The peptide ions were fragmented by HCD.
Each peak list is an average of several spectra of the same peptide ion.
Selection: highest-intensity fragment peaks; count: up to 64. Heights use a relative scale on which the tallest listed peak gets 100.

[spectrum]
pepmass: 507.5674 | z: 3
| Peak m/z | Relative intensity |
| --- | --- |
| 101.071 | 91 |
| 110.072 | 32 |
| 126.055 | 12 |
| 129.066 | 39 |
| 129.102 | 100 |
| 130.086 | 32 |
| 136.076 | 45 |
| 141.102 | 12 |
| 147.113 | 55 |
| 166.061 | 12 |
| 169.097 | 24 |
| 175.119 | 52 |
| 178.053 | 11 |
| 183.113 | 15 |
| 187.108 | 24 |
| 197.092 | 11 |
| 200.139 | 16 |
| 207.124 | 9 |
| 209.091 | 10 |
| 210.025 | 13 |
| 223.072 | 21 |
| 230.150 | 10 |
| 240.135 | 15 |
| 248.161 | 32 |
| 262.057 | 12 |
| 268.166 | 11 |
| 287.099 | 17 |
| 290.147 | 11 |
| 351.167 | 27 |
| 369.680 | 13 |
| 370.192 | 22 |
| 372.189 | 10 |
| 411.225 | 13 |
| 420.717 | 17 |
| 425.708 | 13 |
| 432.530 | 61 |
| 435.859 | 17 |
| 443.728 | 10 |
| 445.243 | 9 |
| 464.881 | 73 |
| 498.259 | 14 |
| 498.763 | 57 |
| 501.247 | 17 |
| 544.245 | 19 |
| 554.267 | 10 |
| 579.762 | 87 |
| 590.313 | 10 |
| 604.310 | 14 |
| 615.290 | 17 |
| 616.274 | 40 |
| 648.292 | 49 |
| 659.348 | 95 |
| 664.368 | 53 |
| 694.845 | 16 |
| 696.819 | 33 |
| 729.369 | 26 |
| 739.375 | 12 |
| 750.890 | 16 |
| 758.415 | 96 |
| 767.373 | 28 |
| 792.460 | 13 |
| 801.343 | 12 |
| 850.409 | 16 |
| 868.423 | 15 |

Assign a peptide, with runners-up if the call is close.
GAPHAAYDRYEDR (0.99)

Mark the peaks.
101.071: a2, 110.072: Imm-H, 129.066: b2, 136.076: Imm-Y, 175.119: y1, 290.147: y2, 369.680: y5++, 432.530: y10+++, 464.881: y11+++, 544.245: y8++, 579.762: y9++, 616.274: b11++, 648.292: y10++, 696.819: y11++